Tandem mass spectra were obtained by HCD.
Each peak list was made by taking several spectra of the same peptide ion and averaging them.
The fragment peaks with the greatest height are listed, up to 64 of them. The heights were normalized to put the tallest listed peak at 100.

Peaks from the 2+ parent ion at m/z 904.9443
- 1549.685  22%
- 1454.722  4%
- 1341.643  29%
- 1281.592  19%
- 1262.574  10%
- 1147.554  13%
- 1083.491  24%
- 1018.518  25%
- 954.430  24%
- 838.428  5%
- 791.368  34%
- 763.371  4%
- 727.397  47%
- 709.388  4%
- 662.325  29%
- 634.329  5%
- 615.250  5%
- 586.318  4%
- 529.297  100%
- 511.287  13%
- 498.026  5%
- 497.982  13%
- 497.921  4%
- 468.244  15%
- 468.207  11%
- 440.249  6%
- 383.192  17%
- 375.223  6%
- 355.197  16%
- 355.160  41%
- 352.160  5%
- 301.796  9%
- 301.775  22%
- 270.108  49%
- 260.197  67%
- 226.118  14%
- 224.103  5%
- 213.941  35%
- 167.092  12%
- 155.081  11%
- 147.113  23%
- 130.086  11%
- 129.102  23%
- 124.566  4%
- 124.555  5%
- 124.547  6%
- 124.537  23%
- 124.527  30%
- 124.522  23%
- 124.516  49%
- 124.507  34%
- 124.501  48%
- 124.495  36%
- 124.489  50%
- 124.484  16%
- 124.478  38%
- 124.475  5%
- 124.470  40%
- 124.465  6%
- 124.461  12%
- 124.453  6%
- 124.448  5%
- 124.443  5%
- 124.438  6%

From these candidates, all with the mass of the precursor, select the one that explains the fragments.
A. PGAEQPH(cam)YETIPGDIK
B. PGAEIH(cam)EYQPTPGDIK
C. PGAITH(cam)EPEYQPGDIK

Answer: B (PGAEIH(cam)EYQPTPGDIK). The counts of b and y ions that match are 9 for A, 17 for B and 10 for C.

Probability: 0.99
Ions assigned: y1-H2O = 129.102, y1-NH3 = 130.086, y1 = 147.113, b2 = 155.081, b3 = 226.118, y2 = 260.197, int PGD = 270.108, b4 = 355.160, y3 = 375.223, int PGDI = 383.192, a5 = 440.249, int PTPGD = 468.207, b5 = 468.244, y5-H2O = 511.287, y5 = 529.297, int H(cam)EYQ = 615.250, a6 = 634.329, b6 = 662.325, y7-H2O = 709.388, y7 = 727.397, a7 = 763.371, b7 = 791.368, y8-NH3 = 838.428, b8 = 954.430, y9 = 1018.518, y10 = 1147.554, b11-H2O = 1262.574, y11 = 1341.643, y12 = 1454.722, b14 = 1549.685